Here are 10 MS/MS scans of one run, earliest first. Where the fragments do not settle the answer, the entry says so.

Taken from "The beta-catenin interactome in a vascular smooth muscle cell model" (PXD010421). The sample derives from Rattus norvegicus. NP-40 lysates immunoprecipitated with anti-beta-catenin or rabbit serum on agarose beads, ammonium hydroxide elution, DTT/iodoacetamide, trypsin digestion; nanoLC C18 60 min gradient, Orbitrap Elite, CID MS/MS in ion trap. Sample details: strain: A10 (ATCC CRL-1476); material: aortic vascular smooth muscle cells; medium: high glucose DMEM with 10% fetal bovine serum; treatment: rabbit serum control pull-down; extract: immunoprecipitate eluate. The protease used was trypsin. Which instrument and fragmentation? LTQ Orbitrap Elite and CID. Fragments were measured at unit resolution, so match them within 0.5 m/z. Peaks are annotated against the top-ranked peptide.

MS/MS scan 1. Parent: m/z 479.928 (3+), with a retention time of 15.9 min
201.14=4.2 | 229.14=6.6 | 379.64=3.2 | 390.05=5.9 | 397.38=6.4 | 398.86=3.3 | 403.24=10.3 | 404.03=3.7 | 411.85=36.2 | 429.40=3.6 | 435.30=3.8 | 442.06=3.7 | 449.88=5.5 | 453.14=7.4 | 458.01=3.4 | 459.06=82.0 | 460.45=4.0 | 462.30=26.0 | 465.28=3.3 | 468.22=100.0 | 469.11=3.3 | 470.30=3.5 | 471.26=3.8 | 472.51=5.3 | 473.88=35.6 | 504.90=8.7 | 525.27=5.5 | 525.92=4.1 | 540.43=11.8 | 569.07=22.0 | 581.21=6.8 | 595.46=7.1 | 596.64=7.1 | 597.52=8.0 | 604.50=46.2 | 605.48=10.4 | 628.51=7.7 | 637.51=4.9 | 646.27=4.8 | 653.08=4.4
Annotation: 460.45 is y4, 411.85 is y8^2, 569.07 is y11^2, 403.24 is y8-NH3^2 or y8-H2O^2, 473.88 is precursor-H2O^3
Possible peptides:
- (+57.02)-EDSVKPGAHLTVK (40%)
- ED(+57.02)SVKPGAHLTVK (20%)
- E(+57.02)DSVKPGAHLTVK (15%)

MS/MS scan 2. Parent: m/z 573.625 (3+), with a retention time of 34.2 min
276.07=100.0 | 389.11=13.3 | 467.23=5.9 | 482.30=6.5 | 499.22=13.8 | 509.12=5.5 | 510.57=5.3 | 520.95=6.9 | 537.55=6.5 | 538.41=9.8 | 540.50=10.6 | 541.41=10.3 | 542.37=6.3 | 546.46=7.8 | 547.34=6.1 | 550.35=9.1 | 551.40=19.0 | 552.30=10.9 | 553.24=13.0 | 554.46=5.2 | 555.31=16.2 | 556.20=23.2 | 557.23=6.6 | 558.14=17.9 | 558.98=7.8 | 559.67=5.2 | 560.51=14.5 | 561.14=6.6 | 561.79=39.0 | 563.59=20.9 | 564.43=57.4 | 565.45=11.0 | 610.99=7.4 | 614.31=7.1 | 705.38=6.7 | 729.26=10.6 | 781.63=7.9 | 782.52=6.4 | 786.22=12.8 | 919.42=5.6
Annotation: 499.22 is y5, 614.31 is y6, 729.26 is y7, 556.20 is b5, 553.24 is b10^2, 610.99 is b11^2, 467.23 is b4-H2O, 557.23 is b5 M+1
Possible peptides:
- (+57.02)-LKGEATVSFDDPPSAK (30%)
- LKGEATVSFD(+57.02)DPPSAK (5%)

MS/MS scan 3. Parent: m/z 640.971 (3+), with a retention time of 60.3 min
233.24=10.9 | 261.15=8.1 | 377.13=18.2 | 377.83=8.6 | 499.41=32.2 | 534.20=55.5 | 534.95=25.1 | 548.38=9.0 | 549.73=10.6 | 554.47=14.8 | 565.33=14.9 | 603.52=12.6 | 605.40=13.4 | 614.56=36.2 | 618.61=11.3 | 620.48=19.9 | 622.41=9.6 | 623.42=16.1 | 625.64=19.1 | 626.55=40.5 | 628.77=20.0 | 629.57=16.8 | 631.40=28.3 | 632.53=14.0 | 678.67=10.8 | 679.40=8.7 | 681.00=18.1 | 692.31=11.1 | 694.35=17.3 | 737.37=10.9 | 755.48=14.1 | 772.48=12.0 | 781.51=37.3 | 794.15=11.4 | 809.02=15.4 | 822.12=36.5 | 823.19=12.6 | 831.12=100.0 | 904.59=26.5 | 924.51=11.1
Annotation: 565.33 is y4, 694.35 is y5, 924.51 is y7, 781.51 is y13^2, 831.12 is y14^2, 554.47 is y14^3, 904.59 is y15^2, 261.15 is b2, 499.41 is b9^2, 549.73 is b10^2, 614.56 is b11^2, 678.67 is b12^2, 822.12 is y14-H2O^2, 605.40 is b11-H2O^2, 233.24 is a2, 603.52 is y15^3 or y9^2
Possible peptides:
- IFVGGIKEDTEEYNLR with a calcium ion in place of two protons (+37.947 Da); the site is not settled (90%)

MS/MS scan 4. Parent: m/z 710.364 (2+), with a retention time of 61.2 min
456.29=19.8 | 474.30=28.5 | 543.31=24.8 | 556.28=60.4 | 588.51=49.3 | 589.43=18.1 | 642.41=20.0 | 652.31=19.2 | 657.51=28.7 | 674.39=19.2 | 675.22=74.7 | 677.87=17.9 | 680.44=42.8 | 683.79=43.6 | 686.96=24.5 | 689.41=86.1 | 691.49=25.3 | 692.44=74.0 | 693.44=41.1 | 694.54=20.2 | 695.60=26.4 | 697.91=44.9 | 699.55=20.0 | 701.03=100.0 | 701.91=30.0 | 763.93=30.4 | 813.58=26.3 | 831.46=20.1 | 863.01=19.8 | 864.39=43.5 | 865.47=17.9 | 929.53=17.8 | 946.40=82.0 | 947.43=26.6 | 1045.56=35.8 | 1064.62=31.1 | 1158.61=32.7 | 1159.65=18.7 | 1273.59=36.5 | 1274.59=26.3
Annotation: 474.30 is y4, 864.39 is y7, 556.28 is b4, 831.46 is b6, 946.40 is b7, 1045.56 is b8, 1158.61 is b9, 1273.59 is b10, 456.29 is y4-H2O, 701.03 is precursor-H2O^2, 865.47 is y7 M+1, 947.43 is b7 M+1, 1159.65 is b9 M+1, 1274.59 is b10 M+1
Possible peptides:
- (+57.02)-RNLDFQDVLDK (40%)
- RNLD(+57.02)FQDVLDK (20%)

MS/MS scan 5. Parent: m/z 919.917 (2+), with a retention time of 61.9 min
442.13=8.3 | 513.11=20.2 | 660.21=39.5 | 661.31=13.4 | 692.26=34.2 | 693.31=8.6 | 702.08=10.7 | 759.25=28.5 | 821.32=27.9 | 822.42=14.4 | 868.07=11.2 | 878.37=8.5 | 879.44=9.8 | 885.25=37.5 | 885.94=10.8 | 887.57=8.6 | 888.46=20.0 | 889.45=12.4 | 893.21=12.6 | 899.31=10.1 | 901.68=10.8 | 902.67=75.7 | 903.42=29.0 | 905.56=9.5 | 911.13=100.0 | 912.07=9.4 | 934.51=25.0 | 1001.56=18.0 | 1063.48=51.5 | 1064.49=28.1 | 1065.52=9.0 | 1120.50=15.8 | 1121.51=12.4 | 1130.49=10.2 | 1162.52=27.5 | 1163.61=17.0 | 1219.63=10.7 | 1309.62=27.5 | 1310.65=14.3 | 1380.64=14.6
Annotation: 692.26 is y6, 821.32 is y7, 934.51 is y8, 1063.48 is y9, 1162.52 is y10, 1309.62 is y11, 1380.64 is y12, 442.13 is b4-NH3, 513.11 is b5-NH3, 660.21 is b6-NH3, 759.25 is b7-NH3, 1130.49 is b10-NH3, 911.13 is precursor-H2O^2, 661.31 is b6-NH3 M+1, 693.31 is y6 M+1, 822.42 is y7 M+1, 1064.49 is y9 M+1, 1163.61 is y10 M+1, 1310.65 is y11 M+1
Possible peptides:
- QSGE(+57.02)AFVELESEDDVK (30%)
- (+57.02)-QSGEAFVELESEDDVK (10%)

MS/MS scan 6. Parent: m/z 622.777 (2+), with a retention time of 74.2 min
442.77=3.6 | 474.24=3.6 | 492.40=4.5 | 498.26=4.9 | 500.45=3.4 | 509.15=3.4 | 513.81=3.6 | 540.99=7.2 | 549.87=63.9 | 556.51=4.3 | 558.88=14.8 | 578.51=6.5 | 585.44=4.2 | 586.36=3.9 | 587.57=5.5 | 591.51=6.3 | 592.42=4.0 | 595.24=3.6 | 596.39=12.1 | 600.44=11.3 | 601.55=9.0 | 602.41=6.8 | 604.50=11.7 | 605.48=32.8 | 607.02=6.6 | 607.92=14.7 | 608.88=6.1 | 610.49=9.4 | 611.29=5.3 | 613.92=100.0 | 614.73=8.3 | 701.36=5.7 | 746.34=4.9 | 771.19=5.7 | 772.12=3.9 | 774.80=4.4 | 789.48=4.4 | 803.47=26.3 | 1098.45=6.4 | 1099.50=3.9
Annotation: -
Possible peptides: unidentified

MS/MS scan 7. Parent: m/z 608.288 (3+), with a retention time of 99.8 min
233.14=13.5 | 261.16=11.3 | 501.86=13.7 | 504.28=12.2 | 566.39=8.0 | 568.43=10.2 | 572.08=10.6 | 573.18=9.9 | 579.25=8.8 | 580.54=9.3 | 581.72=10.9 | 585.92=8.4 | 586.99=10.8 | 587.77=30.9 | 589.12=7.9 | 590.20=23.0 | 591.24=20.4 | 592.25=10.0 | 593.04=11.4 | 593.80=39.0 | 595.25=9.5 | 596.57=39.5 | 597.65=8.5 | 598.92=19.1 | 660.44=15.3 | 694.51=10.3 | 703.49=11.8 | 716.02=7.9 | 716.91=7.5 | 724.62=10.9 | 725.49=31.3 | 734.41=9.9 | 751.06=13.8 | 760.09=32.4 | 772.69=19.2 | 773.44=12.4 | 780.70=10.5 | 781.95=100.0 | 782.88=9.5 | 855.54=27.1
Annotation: 504.28 is y4, 568.43 is y9^2, 725.49 is y13^2, 781.95 is y14^2, 855.54 is y15^2, 261.16 is b2, 716.02 is b13-H2O^2, 233.14 is a2, 660.44 is b12^2 or a7
Possible peptides:
- LFIGGLSFETTDESLR plus a calcium ion in place of two protons (+37.947 Da), site not determined (40%)

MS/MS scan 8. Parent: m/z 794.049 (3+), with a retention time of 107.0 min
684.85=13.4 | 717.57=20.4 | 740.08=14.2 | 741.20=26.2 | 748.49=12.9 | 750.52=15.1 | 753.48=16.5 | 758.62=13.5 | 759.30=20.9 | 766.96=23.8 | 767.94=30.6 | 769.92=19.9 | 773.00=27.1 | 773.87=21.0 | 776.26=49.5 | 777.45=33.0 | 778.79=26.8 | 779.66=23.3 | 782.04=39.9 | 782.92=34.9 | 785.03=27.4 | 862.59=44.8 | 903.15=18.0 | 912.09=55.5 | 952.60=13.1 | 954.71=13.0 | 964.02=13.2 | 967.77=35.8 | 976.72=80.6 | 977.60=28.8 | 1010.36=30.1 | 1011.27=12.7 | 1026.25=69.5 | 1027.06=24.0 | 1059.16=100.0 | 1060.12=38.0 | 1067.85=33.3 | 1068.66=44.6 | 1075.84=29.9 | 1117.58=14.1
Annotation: 717.57 is y7, 862.59 is y15^2, 912.09 is y16^2, 976.72 is y17^2, 1026.25 is y18^2, 1075.84 is y19^2, 776.26 is b13^2, 1010.36 is b18^2, 1067.85 is b19^2, 766.96 is b13-H2O^2, 1059.16 is b19-H2O^2
Possible peptides:
- ETVVEVPQVTWEDIGGLEDVK + a potassium ion in place of a proton (+37.956 Da) (site open) (40%)

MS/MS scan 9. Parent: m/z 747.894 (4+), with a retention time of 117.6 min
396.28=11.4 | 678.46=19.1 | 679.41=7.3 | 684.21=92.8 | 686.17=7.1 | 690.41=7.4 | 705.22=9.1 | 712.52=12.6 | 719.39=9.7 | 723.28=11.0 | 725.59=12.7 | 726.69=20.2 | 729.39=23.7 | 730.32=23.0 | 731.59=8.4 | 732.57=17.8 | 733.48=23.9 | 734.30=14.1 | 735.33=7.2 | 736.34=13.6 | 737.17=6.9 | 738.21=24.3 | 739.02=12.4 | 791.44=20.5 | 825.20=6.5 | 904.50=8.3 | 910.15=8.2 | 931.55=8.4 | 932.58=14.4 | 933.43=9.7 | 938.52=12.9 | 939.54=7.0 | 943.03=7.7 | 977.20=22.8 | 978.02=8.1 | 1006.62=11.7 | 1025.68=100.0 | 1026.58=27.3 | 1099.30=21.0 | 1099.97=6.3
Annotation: -
Possible peptides: none found

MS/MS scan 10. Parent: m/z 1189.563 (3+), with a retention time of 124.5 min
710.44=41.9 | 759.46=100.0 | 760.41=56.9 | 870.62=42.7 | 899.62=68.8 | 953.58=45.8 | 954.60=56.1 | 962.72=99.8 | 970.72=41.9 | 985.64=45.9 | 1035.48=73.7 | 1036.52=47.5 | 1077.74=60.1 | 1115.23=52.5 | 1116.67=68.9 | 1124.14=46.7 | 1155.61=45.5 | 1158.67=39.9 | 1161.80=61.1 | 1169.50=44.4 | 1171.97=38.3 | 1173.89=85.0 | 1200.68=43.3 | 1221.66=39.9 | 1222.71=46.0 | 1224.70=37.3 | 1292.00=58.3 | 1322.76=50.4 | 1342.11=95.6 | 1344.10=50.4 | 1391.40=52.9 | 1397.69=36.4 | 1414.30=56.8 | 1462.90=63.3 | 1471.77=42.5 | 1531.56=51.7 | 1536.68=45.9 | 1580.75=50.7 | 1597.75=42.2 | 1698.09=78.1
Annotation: 759.46 is y6, 1035.48 is y8, 1221.66 is y9, 1322.76 is y10, 1597.75 is y12, 1292.00 is y21^2, 1173.89 is b21^2, 985.64 is b9 or b18^2, 760.41 is y6 M+1, 1036.52 is y8 M+1
Possible peptides:
- TPEVTC(+57.02)VVVDVSQDDPEVQFTWYINNEQVR (30%)
- MGPAMGPALGAGIERMGLAMGGAGGASFDRTIEMER as its M+1 isotope (10%)